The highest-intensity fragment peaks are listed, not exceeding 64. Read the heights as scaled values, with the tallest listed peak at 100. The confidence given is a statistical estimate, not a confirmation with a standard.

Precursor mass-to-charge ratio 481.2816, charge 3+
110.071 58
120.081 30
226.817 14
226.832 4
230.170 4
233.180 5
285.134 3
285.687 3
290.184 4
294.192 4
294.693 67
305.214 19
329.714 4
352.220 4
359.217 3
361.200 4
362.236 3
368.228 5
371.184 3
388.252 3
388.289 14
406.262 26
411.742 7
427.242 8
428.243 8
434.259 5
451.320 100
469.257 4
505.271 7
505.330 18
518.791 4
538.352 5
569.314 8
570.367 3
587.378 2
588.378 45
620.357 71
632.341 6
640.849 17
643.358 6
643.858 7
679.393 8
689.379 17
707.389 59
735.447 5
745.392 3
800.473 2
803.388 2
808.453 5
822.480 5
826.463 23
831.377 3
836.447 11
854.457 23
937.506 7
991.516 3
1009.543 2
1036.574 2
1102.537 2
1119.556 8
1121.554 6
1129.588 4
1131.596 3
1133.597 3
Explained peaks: Imm-H (110.071), Imm-F (120.081), internal-FH (285.134), y2^2 (294.693), whole tag (305.214), y3^2 (368.228), b1 (406.262), y4^2 (411.742), y1 (451.320), y5^2 (469.257), b2 (505.330), y6^2 (518.791), y2-H2O (570.367), y2 (588.378), b3 (620.357), a4 (679.393), b4-H2O (689.379), b4 (707.389), y3 (735.447), y4 (822.480), a5 (826.463), b5-H2O (836.447), b5 (854.457), y5 (937.506), b6 (991.516), y6 (1036.574)
Proposed peptides:
#1 [TMTpro]-TVDSFHK[TMTpro] | near certain, 99%
Mods: a TMTpro tag on the N-terminus and a TMTpro tag on K7; Calculated mass: 1440.8222 Da; Observed mass: 1440.823 Da; Residues whose order the peaks leave open: none

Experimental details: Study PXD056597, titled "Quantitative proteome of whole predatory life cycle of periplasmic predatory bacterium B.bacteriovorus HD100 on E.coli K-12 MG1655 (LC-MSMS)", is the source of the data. Origin (species): Bdellovibrio bacteriovorus HD100. The sample: strain: HD100 and K-12 MG1655; material: cell pellet; genotype: wild type; medium: Ca/HEPES buffer. The proteins were cleaved with trypsin. The mass spectrometer was Orbitrap Fusion Lumos.